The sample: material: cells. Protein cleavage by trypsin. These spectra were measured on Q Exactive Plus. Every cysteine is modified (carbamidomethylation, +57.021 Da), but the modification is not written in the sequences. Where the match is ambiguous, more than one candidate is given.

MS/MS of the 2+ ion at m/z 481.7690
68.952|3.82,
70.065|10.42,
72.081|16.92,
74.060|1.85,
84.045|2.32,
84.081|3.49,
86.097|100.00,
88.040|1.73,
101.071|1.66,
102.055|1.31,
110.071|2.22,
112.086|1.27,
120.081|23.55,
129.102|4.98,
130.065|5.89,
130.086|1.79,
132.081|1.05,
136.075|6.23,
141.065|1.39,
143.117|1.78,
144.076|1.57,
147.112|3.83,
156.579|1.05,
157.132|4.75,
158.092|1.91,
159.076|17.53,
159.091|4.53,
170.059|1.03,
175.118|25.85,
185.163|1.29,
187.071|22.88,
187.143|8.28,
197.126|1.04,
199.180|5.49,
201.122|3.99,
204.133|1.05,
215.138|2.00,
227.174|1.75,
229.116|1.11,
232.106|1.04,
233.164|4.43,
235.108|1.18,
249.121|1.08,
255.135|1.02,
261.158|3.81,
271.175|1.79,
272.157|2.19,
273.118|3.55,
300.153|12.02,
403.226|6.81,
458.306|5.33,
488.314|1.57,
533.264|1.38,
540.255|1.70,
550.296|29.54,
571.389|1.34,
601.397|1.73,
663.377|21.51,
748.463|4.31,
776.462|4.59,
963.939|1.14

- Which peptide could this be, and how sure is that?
  DALLFLDR
Posterior probability: 99%

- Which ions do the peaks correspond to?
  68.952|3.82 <?>,
70.065|10.42 <?>,
72.081|16.92 <?>,
74.060|1.85 <?>,
84.045|2.32 <?>,
84.081|3.49 <?>,
86.097|100.00 <immonium L/I>,
88.040|1.73 <a1>,
101.071|1.66 <?>,
102.055|1.31 <?>,
110.071|2.22 <?>,
112.086|1.27 <immonium R-NH3>,
120.081|23.55 <immonium F>,
129.102|4.98 <?>,
130.065|5.89 <?>,
130.086|1.79 <?>,
132.081|1.05 <?>,
136.075|6.23 <?>,
141.065|1.39 <?>,
143.117|1.78 <?>,
144.076|1.57 <?>,
147.112|3.83 <?>,
156.579|1.05 <?>,
157.132|4.75 <?>,
158.092|1.91 <y1-NH3>,
159.076|17.53 <a2>,
159.091|4.53 <?>,
170.059|1.03 <?>,
175.118|25.85 <y1>,
185.163|1.29 <?>,
187.071|22.88 <b2>,
187.143|8.28 <?>,
197.126|1.04 <?>,
199.180|5.49 <internal LL-CO>,
201.122|3.99 <internal LD-CO>,
204.133|1.05 <?>,
215.138|2.00 <?>,
227.174|1.75 <internal LL>,
229.116|1.11 <internal LD>,
232.106|1.04 <?>,
233.164|4.43 <internal LF-CO>,
235.108|1.18 <?>,
249.121|1.08 <?>,
255.135|1.02 <?>,
261.158|3.81 <internal LF>,
271.175|1.79 <?>,
272.157|2.19 <a3>,
273.118|3.55 <y2-NH3>,
300.153|12.02 <b3>,
403.226|6.81 <y3>,
458.306|5.33 <?>,
488.314|1.57 <?>,
533.264|1.38 <y4-NH3>,
540.255|1.70 <?>,
550.296|29.54 <y4>,
571.389|1.34 <?>,
601.397|1.73 <?>,
663.377|21.51 <y5>,
748.463|4.31 <?>,
776.462|4.59 <y6>,
963.939|1.14 <?>

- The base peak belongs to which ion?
  Peak m/z 86.097 -> immonium L/I: the immonium ion of leucine or isoleucine.